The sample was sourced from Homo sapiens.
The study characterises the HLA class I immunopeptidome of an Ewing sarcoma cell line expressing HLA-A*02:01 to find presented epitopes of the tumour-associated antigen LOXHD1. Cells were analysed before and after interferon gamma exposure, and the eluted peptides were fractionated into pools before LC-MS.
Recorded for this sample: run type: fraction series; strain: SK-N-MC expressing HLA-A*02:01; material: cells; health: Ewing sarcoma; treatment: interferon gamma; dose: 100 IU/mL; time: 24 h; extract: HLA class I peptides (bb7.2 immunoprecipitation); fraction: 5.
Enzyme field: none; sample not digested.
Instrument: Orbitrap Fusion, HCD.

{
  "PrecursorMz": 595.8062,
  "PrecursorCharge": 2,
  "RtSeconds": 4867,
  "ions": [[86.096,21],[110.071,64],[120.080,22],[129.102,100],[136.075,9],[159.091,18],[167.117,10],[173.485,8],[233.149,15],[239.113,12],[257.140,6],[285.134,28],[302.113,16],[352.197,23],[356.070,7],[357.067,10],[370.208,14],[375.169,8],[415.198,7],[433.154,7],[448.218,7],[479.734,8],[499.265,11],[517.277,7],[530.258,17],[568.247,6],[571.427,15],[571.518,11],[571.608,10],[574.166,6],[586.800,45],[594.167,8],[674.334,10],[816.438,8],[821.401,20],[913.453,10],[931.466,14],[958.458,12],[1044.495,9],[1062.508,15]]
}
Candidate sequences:
1. KMDWIFHTI: almost certain, 99%
Modifications: none
Calculated monoisotopic mass: 1189.5954 Da
Precursor error: +2.1 ppm
Explained intensity: 68%
Protein match: Phosphatidylinositol 4,5-bisphosphate 3-kinase catalytic subunit alpha isoform (PIK3CA, P42336)
Position in protein: 1054-1062
Measured neutral mass: 1189.598 Da
Matched peaks: imm(H) 110.071 | precursor-H2O^2+ 586.800 | int. FH 285.134 | y3-H2O 352.197 | imm(F) 120.080 | imm(L/I) 86.096 | b6 821.401 | imm(W) 159.091 | b8^2+ 530.258 | int. DW 302.113 | y2 233.149 | y8 1062.508 | y7 931.466 | y3 370.208 | int. HT 239.113 | b7 958.458 | y4-H2O 499.265 | y7-H2O 913.453 | b5 674.334 | y8-H2O 1044.495 | b3 375.169 | b7^2+ 479.734 | y6 816.438 | int. MDW 433.154 | y4 517.277 | int. DWI 415.198 | int. FH-CO 257.140